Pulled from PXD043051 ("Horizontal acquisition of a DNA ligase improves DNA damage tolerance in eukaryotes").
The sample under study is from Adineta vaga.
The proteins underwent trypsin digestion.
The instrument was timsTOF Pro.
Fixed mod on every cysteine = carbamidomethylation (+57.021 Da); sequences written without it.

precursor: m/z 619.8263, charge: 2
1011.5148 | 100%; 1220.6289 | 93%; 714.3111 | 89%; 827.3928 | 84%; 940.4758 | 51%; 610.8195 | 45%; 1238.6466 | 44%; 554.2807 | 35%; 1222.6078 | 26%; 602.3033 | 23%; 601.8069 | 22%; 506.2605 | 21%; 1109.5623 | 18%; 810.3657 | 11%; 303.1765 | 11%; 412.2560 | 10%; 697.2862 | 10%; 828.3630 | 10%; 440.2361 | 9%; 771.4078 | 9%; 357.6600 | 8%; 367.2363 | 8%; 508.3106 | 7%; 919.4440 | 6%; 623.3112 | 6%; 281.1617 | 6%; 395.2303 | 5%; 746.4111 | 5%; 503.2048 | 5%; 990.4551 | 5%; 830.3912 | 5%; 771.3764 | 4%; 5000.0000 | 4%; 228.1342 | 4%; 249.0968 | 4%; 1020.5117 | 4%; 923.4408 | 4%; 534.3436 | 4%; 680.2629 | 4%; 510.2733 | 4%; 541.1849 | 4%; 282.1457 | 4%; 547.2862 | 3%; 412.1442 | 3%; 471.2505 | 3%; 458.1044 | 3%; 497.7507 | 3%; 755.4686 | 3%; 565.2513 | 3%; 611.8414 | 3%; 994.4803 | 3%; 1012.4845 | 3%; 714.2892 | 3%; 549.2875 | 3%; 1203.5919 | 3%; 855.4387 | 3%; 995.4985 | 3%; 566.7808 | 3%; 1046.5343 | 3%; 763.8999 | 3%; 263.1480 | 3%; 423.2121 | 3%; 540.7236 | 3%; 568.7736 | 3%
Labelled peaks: 303.1765 (y2 +QR), 440.2361 (y3 +H), 554.2807 (y4 +N), 714.3111 (y5 +C), 357.6600 (y5^2+), 827.3928 (y6 +L), 940.4758 (y7 +L), 1011.5148 (y8 +A), 506.2605 (y8^2+), 228.1342 (b2 +QV), 412.2560 (b4 +AL), 423.2121 (y3-NH3), 697.2862 (y5-NH3), 810.3657 (y6-NH3), 923.4408 (y7-NH3), 994.4803 (y8-NH3), 497.7507 (y8-NH3^2+), 547.2862 (y9-NH3^2+), 281.1617 (b3-H2O), 282.1457 (b3-NH3), 395.2303 (b4-NH3), 508.3106 (b5-NH3), 919.4440 (b8-NH3), 610.8195 (parent-H2O^2+), 1238.6466 (parent)
Likeliest peptide: QVALLCNHQR 99%
Calculated monoisotopic mass: 1237.6350 Da; Error: +2.5 ppm; Intensity explained: 65%; Bond coverage: 7 of 9